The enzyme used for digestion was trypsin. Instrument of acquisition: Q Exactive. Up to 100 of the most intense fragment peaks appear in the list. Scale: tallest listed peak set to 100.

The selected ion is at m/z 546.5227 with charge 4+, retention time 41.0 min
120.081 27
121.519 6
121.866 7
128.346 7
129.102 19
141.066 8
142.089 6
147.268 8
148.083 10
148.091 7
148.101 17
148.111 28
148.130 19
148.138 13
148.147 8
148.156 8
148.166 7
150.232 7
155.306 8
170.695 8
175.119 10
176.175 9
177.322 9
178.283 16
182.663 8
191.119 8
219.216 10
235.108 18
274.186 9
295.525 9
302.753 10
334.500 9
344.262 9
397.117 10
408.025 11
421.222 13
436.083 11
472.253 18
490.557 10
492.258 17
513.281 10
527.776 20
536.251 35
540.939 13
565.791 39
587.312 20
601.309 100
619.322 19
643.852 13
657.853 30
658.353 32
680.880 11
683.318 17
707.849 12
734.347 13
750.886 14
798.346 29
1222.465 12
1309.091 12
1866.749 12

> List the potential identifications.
{"IRFKDHDFAAIADFDM[Oxidation]VR": "99%"}

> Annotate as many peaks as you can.
F immonium 120.081; y1 175.119; y2 274.186; y3 421.222; y4-CH4SO 472.253; y4 536.251; b9++ 565.791; b10++ 601.309; y5-CH4SO 619.322; b11++ 657.853; b11++ 13C 658.353; y5 683.318; y6-CH4SO 734.347; b13++ 750.886; y6 798.346

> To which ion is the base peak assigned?
That peak, m/z 601.309, is b10++: the first 10 residues (IRFKDHDFAA), charge 2+.

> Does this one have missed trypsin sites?
After R2 and K4; 2 in total.